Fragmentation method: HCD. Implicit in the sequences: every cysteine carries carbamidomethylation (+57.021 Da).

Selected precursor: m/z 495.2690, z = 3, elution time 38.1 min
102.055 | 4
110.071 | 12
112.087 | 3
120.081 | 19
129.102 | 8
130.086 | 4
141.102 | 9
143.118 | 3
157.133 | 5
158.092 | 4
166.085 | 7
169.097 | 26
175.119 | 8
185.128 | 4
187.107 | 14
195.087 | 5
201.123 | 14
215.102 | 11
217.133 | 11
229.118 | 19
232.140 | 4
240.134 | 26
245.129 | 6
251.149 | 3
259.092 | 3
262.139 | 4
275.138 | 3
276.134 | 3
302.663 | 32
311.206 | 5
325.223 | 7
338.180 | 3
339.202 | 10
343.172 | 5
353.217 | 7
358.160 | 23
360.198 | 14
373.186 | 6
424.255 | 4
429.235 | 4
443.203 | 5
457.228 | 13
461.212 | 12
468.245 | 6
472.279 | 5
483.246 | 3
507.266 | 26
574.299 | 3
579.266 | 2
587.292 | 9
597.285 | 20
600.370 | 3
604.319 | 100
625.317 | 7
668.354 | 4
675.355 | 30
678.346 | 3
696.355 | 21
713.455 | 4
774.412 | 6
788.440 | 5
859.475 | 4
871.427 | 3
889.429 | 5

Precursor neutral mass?
With 1.00728 as the proton mass, (m/z − 1.00728) × 3 = 1482.785 Da.

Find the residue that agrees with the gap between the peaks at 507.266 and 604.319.
Gap: 97.053 | Match: proline (P) | Residue mass: 97.053

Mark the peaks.
| m/z | ion |
|---|---|
| 175.119 | y1 |
| 232.140 | y2 |
| 360.198 | y3 |
| 507.266 | y4 |
| 604.319 | y5 |
| 302.663 | y5++ |
| 675.355 | y6 |
| 338.180 | y6++ |
| 788.440 | y7 |
| 859.475 | y8 |
| 229.118 | b2 |
| 358.160 | b3 |
| 457.228 | b4 |
| 625.317 | b6 |
| 696.355 | b7 |
| 158.092 | y1-NH3 |
| 343.172 | y3-NH3 |
| 587.292 | y5-NH3 |
| 678.346 | b7-H2O |
| 201.123 | a2 |
| 429.235 | a4 |
| 141.102 | internal-PA-CO |
| 157.133 | internal-AI-CO |
| 169.097 | internal-PA |
| 185.128 | internal-AI |
| 217.133 | internal-PF-CO |
| 240.134 | internal-PAA |
| 245.129 | internal-PF |
| 259.092 | internal-EE |
| 276.134 | internal-FQ |
| 339.202 | internal-VPAA |
| 353.217 | internal-PAAI |
| 373.186 | internal-PFQ |
| 424.255 | internal-PAAIA |
| 102.055 | imm(E) |
| 112.087 | imm(R-NH3) |
| 120.081 | imm(F) |

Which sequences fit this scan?
* VEEVPAAIAPFQGR: 99%

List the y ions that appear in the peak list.
y1, y2, y3, y4, y5, y6, y7 and y8.

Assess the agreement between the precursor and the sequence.
Error +1.4 ppm vs. calculated m/z 495.2683.

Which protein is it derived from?
Splicing factor 3B subunit 3 (SF3B3, Q15393), residues 945 to 958.

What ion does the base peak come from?
m/z: 604.319 | Ion: y5 | Description: the last 5 residues (PFQGR), charge 1+